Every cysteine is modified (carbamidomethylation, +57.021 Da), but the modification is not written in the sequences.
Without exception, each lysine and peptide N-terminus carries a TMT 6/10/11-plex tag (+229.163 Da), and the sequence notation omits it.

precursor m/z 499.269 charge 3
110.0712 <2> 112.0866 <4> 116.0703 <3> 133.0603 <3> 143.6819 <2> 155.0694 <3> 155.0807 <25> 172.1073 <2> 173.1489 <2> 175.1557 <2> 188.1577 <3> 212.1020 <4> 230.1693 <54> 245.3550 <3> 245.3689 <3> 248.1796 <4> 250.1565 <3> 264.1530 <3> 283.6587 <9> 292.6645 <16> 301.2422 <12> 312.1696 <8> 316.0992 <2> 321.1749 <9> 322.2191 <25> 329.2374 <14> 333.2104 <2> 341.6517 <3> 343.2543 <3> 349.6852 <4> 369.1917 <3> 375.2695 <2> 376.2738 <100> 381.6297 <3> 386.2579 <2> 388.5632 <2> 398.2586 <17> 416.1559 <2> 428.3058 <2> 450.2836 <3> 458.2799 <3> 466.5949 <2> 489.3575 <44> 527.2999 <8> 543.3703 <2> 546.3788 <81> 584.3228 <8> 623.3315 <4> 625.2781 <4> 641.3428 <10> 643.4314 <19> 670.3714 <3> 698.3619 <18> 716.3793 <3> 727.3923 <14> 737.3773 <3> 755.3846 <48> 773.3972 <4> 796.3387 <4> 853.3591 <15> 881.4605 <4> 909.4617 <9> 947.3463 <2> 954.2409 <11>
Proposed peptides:
* VS[+79.9663]EGGGGPGLK | 0.99
Monoisotopic mass: 1494.7849 Da
Explained intensity: 75%
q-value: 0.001
Protein's organism: Chlamydomonas reinhardtii
Neutral mass: 1494.785 Da
Ions assigned: 376.2738 (y1) | 489.3575 (y2) | 546.3788 (y3) | 643.4314 (y4) | 322.2191 (y4(2+)) | 329.2374 (b1) | 625.2781 (b3) | 796.3387 (b6) | 853.3591 (b7) | 398.2586 (b2-H3PO4) | 527.2999 (b3-H3PO4) | 584.3228 (b4-H3PO4) | 641.3428 (b5-H3PO4) | 698.3619 (b6-H3PO4) | 755.3846 (b7-H3PO4) | 909.4617 (b9-H3PO4) | 301.2422 (a1) | 155.0807 (GP internal) | 212.1020 (GGP internal) | 230.1693 (intact tag)

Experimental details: The sample comes from Chlamydomonas reinhardtii. Flagella proteins separated by SDS-PAGE, in-gel trypsin digestion, TMT 6-plex labelling, high-pH reversed-phase fractionation (8 fractions) or Fe-NTA phosphopeptide enrichment; nanoLC C18 on Q Exactive Plus or Orbitrap Fusion. Experimental condition: method: TMT 6-plex, Q Exactive Plus. Protease used: trypsin. Dissociation method: HCD.